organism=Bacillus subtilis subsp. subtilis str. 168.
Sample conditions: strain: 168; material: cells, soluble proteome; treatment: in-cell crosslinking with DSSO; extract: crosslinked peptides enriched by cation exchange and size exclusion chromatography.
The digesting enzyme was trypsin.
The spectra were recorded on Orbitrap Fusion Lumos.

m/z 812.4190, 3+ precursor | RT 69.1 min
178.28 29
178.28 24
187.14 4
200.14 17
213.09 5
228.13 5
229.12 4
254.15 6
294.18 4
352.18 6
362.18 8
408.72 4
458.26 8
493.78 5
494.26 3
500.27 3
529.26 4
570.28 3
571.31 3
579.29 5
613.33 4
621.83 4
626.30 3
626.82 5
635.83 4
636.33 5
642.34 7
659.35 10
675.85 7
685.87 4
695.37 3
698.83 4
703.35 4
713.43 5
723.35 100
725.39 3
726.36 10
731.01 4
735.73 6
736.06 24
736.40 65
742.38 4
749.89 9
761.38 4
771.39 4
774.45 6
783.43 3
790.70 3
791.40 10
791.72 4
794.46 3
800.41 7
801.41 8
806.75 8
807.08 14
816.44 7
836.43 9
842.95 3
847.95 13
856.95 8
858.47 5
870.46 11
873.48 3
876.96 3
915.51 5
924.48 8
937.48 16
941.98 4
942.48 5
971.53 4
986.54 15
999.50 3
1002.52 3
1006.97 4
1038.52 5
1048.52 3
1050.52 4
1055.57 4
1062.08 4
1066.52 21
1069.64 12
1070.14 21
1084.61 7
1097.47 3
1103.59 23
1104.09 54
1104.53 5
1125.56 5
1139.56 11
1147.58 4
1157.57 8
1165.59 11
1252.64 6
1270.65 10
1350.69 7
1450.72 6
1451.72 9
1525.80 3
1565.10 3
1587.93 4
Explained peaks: [(294.18, "y2"), (626.30, "y5"), (723.35, "y6"), (362.18, "y6++"), (836.43, "y7"), (937.48, "y8"), (1066.52, "y9"), (1165.59, "y10"), (200.14, "b2"), (529.26, "b5"), (642.34, "b6"), (771.39, "b7"), (870.46, "b8"), (999.50, "b9"), (1157.57, "b11"), (579.29, "b11++"), (1270.65, "b12"), (635.83, "b12++"), (749.89, "b14++"), (800.41, "b15++"), (856.95, "b16++"), (659.35, "y6-CH4SO"), (873.48, "y8-CH4SO"), (1002.52, "y9-CH4SO"), (1048.52, "y9-H2O"), (1147.58, "y10-H2O"), (1139.56, "b11-H2O"), (570.28, "b11-H2O++"), (1252.64, "b12-H2O"), (626.82, "b12-H2O++"), (791.40, "b15-H2O++"), (847.95, "b16-H2O++"), (636.33, "b12++ isotope")]
Leading candidate: AKDDVIEVEGTIVETLPNAM(ox)FK, probability 99%
Modified residues: oxidation on M20 | Formula: C107H175N25O37S | Theoretical neutral mass: 2434.2301 Da | Precursor error: +2.1 ppm | Share of listed intensity explained: 38% | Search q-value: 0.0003 | Protein's organism: Bacillus subtilis | Neutral mass: 2434.235 Da | Order not fixed by the main ion series: A1-K2, D3-V5, G10-T11, N18-M20, F21-K22